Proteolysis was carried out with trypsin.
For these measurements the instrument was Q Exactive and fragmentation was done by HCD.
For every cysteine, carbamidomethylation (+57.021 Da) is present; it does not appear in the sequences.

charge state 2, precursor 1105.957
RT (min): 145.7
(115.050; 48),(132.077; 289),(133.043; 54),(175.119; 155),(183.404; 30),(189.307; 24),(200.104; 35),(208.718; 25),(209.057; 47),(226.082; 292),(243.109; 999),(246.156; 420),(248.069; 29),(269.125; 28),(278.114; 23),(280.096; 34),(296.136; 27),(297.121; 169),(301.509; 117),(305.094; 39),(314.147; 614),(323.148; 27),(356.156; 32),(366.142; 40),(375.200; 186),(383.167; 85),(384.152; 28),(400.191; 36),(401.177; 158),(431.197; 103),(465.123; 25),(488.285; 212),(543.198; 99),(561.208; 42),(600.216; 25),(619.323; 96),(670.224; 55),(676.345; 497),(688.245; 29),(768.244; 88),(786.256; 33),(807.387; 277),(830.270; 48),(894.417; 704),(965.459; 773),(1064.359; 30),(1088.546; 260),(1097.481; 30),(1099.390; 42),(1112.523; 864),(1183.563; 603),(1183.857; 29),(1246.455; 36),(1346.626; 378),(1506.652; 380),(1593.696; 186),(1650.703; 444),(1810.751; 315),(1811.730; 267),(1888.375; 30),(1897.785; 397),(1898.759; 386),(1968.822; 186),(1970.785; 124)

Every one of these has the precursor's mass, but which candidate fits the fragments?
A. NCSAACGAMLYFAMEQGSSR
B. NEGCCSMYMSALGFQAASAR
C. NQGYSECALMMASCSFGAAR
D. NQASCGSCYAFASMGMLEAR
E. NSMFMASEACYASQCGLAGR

Candidate D. The counts of b and y ions that match are 1 for A, 2 for B, 4 for C, 24 for D and 1 for E.

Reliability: high, 99%
Peak annotations: 175.119: y1 +R, 246.156: y2 +A, 375.200: y3 +E, 488.285: y4 +L, 619.323: y5 +M, 676.345: y6 +G, 807.387: y7 +M, 894.417: y8 +S, 965.459: y9 +A, 1112.523: y10 +F, 1183.563: y11 +A, 1346.626: y12 +Y, 1506.652: y13 +C, 1593.696: y14 +S, 1650.703: y15 +G, 1810.751: y16 +C, 1897.785: y17 +S, 1968.822: y18 +A, 243.109: b2 +NQ, 314.147: b3 +A, 401.177: b4 +S, 561.208: b5 +C, 1099.390: b10, 1246.455: b11 +F, 226.082: b2-NH3, 296.136: b3-H2O, 297.121: b3-NH3, 383.167: b4-H2O, 384.152: b4-NH3, 543.198: b5-H2O, 600.216: b6-H2O, 688.245: b7-NH3, 200.104: int(QA), 248.069: int(SC), 305.094: int(SCG), 431.197: int(GMLE), 465.123: int(CGSC), 133.043: C(cam) immonium